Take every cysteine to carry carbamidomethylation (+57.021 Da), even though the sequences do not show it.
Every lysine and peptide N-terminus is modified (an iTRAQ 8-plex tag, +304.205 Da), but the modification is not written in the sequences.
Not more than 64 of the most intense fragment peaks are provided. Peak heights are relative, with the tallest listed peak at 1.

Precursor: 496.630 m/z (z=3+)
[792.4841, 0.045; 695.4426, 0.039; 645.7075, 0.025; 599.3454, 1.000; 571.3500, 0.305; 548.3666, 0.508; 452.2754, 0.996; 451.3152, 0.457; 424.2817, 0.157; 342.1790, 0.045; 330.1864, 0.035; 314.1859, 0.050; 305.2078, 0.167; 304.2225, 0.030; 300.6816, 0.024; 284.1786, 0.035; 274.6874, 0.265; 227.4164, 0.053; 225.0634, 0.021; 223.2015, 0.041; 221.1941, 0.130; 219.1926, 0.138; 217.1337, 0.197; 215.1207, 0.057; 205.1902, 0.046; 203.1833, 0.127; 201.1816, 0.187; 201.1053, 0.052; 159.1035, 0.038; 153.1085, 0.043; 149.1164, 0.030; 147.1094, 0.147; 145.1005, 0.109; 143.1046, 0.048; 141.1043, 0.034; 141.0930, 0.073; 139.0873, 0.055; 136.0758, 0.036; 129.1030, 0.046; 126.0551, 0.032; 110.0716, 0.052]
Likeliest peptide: FFPPFPK [99%]
Chemical formula: C62[13C]14H110N14[15N]2O14 | Intensity explained: 66% | Backbone bonds with an ion: 5 of 6 | Order not shown by the fragments: P4-F5
Interpreted peaks: y1 at 451.32, y2 at 548.37, y2²⁺ at 274.69, y4 at 792.48, b1 at 452.28, b2 at 599.35, a1 at 424.28, a2 at 571.35, FPP internal at 342.18, tag ion at 305.21

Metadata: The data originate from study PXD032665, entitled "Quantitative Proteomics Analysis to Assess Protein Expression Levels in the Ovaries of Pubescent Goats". In terms of species, the sample is from Capra hircus. Sample details: strain: Anhui white goat; material: ovary; itraq mix: prepubertal and pubertal ovaries. The protease used was trypsin. MS/MS acquired on Q Exactive HF.